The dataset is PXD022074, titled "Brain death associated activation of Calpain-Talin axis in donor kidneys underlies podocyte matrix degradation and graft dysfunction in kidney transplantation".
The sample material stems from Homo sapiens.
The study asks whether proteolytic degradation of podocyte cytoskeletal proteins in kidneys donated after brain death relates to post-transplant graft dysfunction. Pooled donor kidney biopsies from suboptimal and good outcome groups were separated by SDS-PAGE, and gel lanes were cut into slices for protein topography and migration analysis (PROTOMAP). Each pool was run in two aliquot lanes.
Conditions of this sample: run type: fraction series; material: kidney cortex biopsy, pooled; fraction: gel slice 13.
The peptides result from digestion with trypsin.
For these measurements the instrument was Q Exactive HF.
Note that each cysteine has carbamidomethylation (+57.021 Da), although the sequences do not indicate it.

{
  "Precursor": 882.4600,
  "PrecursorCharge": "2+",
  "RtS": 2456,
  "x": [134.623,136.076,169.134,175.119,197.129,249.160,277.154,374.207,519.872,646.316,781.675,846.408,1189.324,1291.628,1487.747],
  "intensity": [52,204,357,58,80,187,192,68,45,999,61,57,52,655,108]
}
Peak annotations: {"175.119": "y1", "1291.628": "y10", "646.316": "y10^2", "1487.747": "y12", "277.154": "b2", "374.207": "b3", "249.160": "a2", "169.134": "int PV-28", "197.129": "int PV", "136.076": "immonium Y"}
Call: IYPVPYDQEELKNR (85%)
Modifications: none
Elemental formula: C80H122N20O25
Calculated mass: 1762.8890 Da
Mass error: +9.3 ppm
Matched intensity: 92%
Bonds covered: 4 of 13
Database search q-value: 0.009
Protein: UDP-glucuronosyltransferase 1A6 (UGT1A6, P19224)
Protein positions: 77-90
Protein's organism: Homo sapiens